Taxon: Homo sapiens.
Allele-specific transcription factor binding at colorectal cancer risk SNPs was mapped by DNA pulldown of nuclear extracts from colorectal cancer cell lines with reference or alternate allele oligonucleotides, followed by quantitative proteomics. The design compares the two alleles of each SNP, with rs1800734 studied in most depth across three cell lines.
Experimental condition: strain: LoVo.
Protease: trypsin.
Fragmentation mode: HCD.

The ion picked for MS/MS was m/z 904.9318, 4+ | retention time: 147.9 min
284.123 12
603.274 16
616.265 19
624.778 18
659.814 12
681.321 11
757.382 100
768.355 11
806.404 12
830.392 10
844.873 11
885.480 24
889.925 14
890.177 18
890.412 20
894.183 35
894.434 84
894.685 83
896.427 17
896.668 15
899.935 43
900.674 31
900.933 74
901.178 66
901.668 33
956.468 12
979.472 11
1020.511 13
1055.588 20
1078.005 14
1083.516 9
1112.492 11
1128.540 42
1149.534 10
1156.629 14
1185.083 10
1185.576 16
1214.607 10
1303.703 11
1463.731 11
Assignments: 757.382: y6 | 885.480: y7 +K | 1055.588: y9 +GL | 1156.629: y10 +T | 1303.703: y11 +F | 1463.731: y12 +C(+57.02) | 899.935: y15(2+) +GMF | 956.468: y16(2+) +I | 1020.511: y17(2+) +Q | 1078.005: y18(2+) +D | 1128.540: y19(2+) +T | 1185.083: y20(2+) +I | 624.778: b10(2+) | 681.321: b11(2+) +I | 284.123: b2-NH3 | 616.265: b10-NH3(2+) | 844.873: b14-NH3(2+) | 900.933: b15-H2O(2+) | 900.674: precursor-NH3(4+) | 1185.576: y20(2+)+i
First choice: (+43.01)-KEGSTHNWQHITDQIGMFC(+57.02)FTGLKPEQVER
Confidence in the match: 90%
Calculated mass: 3615.6987 Da; Mass error: -0.2 ppm; Intensity explained: 50%; Cleavages seen: 12 of 29; Source protein: Aspartate aminotransferase, mitochondrial (GOT2, P00505); Protein positions: 364-393; Organism: Homo sapiens; Neutral mass: 3615.698 Da